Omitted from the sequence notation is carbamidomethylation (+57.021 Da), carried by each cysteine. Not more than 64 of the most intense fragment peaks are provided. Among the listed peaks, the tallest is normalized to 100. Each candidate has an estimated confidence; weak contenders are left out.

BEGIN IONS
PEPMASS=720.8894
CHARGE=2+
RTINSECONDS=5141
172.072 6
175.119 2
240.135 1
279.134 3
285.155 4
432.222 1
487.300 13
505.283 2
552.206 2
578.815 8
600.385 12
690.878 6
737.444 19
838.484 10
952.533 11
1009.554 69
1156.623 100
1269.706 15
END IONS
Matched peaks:
* 1156.623 = y11
* 1009.554 = y10
* 737.444 = y7
* 1269.706 = y12
* 487.300 = y5
* 600.385 = y6
* 952.533 = y9
* 838.484 = y8
* 578.815 = y11^2
* 172.072 = b1
* 285.155 = b2
* 505.283 = y10^2
* 175.119 = y1
* 432.222 = b3
ID: [Carbamyl]-QIFGNTHIGAALR
Confidence: probable
Mods: carbamylation on the N-terminus
Elemental formula: C63H101N21O18
Explained intensity: 96%
Backbone bonds with an ion: 9 of 12
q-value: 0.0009
From protein: Collagen alpha-6(VI) chain (COL6A6, A6NMZ7)
Protein positions: 1072-1084
Species: Homo sapiens
Precursor neutral mass: 1439.764 Da
Order not shown by the fragments: G9-L12

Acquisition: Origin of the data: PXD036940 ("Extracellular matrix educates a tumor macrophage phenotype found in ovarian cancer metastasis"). The sample was prepared from Homo sapiens. Recorded for this sample: clinical group: ovarian cancer metastasis; extract: ECM enrichment, urea solubilization, trypsin digest. The enzyme used for digestion was trypsin. Instrument used: Q Exactive.